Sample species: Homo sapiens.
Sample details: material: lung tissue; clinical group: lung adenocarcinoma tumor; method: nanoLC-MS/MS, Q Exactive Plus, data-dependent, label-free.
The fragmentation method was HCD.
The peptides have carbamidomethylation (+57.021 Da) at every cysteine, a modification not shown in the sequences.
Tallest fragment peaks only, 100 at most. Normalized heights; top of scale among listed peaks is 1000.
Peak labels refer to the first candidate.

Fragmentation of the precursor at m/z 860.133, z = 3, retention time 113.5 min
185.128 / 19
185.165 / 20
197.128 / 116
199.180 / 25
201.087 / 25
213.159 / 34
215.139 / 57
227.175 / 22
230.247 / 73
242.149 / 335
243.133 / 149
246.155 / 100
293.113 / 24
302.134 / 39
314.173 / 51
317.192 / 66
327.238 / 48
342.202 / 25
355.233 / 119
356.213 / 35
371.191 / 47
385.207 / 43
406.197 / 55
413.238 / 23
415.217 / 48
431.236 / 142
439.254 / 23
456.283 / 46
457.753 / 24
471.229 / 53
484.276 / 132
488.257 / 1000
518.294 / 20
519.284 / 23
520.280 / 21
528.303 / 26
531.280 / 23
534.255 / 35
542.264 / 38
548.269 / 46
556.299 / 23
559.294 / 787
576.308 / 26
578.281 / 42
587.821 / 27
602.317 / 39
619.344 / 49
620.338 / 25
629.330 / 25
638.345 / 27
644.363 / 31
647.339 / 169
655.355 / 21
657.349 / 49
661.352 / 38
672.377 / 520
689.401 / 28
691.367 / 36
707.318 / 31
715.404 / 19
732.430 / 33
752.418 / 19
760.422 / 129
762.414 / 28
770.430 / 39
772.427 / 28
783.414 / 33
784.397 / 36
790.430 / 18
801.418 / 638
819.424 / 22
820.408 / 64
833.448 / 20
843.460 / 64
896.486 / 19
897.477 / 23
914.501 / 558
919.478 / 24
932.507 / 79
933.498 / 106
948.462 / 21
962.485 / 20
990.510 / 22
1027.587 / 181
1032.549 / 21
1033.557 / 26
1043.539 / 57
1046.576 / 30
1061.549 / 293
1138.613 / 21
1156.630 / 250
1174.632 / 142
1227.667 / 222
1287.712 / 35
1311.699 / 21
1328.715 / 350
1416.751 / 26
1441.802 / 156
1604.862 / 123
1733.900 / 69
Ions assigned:
  246.16 y2 +AR
  317.19 y3 +A
  431.24 y4 +N
  488.26 y5 +G
  559.29 y6 +A
  672.38 y7 +L
  801.42 y8 +E
  914.50 y9 +L
  457.75 y9^2
  1027.59 y10 +I
  1156.63 y11 +E
  1227.67 y12 +A
  1328.72 y13 +T
  1441.80 y14 +L
  1604.86 y15 +Y
  1733.90 y16 +E
  197.13 b2 +PV
  471.23 y5-NH3
  542.26 y6-NH3
  655.36 y7-NH3
  783.41 y8-H2O
  784.40 y8-NH3
  896.49 y9-H2O
  897.48 y9-NH3
  1138.61 y11-H2O
  1311.70 y13-NH3
  185.13 int(LA)
  185.17 int(VL-CO)
  199.18 int(IL-CO)
  201.09 int(AE)
  213.16 int(VL)
  215.14 int(LT)
  227.18 int(IL)
  242.15 int(AAV)
  243.13 int(LE)
  293.11 int(EY)
  302.13 int(TAE)
  314.17 int(AEI)
  342.20 int(VLE)
  355.23 int(AAVL)
  371.19 int(ELAG)
  406.20 int(LEY)
  413.24 int(AVLE)
  415.22 int(LTAE)
  519.28 int(LEYL)
Peptide candidates:
1) PVYMAAVLEYLTAEILELAGNAAR - 60%
2) VPYMAAVLEYLTAEILELAGNAAR - 25%
Two adjacent residues could be the other way round.